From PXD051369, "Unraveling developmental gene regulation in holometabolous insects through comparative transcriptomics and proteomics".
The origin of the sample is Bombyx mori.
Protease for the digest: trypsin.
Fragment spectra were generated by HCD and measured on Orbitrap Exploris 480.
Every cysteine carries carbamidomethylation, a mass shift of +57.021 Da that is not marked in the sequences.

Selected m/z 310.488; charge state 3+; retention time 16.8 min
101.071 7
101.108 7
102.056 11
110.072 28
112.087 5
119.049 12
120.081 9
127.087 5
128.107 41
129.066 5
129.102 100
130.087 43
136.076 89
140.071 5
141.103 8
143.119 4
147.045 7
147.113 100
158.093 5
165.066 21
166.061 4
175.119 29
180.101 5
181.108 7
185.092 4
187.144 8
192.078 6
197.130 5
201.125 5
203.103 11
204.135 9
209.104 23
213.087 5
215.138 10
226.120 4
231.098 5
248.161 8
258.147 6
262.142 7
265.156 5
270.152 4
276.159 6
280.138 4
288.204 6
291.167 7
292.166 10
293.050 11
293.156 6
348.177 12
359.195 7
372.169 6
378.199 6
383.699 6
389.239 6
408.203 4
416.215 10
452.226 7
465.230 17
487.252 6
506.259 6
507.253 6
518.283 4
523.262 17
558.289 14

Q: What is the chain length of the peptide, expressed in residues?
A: Number of residues: 9.

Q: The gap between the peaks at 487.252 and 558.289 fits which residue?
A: Observed difference: 71.037. Matching residue: alanine (A). Residue mass: 71.037.

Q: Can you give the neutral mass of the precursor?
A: Applying (m/z − 1.00728) × 3 yields 928.442 Da.

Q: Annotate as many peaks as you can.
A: 147.113 is y1 +K, 262.142 is y2 +D, 359.195 is y3 +P, 180.101 is y3²⁺, 416.215 is y4 +G, 487.252 is y5 +A, 558.289 is y6 +A, 348.177 is y7²⁺ +H, 383.699 is y8²⁺ +A, 372.169 is b3 +YAH, 129.102 is y1-H2O, 130.087 is y1-NH3, 465.230 is precursor²⁺, 226.120 is int AGP, 101.108 is imm K, 110.072 is imm H, 136.076 is imm Y

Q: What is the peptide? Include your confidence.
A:
1. YAHAAGPDK, 0.99

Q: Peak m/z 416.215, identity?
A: It is y4 at m/z 416.215: the last 4 residues (GPDK), charge 1+.

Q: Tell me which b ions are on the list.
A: b3.

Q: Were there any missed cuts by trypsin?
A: Zero.

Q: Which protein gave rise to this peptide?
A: glycerophosphodiester phosphodiesterase (BmGlpQ, Q7YZB5), residues 275 to 283.